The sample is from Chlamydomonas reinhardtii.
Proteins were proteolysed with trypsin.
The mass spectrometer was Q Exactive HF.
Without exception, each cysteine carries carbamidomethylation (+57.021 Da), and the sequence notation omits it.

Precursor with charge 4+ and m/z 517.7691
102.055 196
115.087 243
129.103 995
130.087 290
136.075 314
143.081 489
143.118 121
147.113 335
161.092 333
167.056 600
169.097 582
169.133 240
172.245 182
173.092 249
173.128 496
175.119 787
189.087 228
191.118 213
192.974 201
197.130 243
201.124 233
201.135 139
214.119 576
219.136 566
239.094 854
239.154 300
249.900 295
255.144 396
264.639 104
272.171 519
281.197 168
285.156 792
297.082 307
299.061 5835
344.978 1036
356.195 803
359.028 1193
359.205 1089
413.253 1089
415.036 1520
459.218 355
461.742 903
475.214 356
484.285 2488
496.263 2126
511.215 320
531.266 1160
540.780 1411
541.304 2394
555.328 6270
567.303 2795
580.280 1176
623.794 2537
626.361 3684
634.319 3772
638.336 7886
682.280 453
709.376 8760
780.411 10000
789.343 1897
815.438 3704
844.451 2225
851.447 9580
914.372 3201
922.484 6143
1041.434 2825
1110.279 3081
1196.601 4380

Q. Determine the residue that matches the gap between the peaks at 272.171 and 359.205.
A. The gap amounts to 87.034; the matching residue is serine (S) at residue mass 87.032.

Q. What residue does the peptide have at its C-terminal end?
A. Arginine, symbol R.

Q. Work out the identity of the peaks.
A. {"115.09": "int AA-CO", "143.08": "int AA", "161.09": "int TS-CO", "173.09": "int AT", "175.12": "y1+", "189.09": "int TS", "214.12": "int AAA", "255.14": "y2-NH3+", "272.17": "y2+", "285.16": "int AAAA", "359.21": "y3+", "413.25": "b5+", "461.74": "y10++", "484.29": "b6+", "496.26": "y4+", "540.78": "y12++", "555.33": "b7+", "567.30": "y5+", "626.36": "b8+", "638.34": "y6+", "709.38": "y7+", "780.41": "y8+", "851.45": "y9+", "922.48": "y10+"}

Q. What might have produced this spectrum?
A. KAAAAAAATSSSSAAAAAAAHSPR, very strong

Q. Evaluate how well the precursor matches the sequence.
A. Calc. m/z 517.7687, error +0.8 ppm.

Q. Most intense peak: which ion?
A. At m/z 780.411: y8+, corresponding to the last 8 residues (AAAAHSPR), charge 1+.

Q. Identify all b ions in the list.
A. b5, b6, b7 and b8.